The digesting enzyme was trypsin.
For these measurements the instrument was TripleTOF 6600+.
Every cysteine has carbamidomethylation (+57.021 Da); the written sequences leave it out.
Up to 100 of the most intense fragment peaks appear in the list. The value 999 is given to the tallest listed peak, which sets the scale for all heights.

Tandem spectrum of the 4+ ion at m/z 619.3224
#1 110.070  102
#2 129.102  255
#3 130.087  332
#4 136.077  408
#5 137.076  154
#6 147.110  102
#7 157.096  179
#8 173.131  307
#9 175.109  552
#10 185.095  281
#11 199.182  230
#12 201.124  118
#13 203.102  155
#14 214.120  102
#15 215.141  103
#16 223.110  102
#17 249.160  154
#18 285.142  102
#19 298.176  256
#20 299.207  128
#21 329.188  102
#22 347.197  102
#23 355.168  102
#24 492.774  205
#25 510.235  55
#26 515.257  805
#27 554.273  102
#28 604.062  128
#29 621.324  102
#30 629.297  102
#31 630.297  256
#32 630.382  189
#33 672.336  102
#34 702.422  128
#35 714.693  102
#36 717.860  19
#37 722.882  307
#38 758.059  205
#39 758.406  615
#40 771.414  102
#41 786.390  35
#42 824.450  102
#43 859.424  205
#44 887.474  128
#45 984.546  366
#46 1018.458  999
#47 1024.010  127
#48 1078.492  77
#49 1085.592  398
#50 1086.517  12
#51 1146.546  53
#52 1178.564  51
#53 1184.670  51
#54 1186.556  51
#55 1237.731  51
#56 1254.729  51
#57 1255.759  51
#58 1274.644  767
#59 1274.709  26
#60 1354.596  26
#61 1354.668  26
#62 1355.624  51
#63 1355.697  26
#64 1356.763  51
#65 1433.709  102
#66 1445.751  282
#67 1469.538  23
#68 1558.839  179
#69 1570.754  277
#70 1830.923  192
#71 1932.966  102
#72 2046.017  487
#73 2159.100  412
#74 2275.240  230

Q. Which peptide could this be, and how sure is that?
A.
1. TTLINTLFHSSLKPYQDPNER | high, 99%

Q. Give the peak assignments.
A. y4 515.26, y8 1018.46, y9 1146.55, y12 1433.71, y13 1570.75, y14++ 859.42, y15 1830.92, y17 2046.02, y18 2159.10, y19+++ 758.06, b2 203.10, y10-H2O++ 621.32, b2-H2O 185.10, b3-H2O 298.18, b8-NH3 887.47, a2 175.11, internal SL 201.12, imm(H) 110.07, imm(Y) 136.08

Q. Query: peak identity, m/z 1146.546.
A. m/z 1146.546 is y9: the last 9 residues (KPYQDPNER), charge 1+.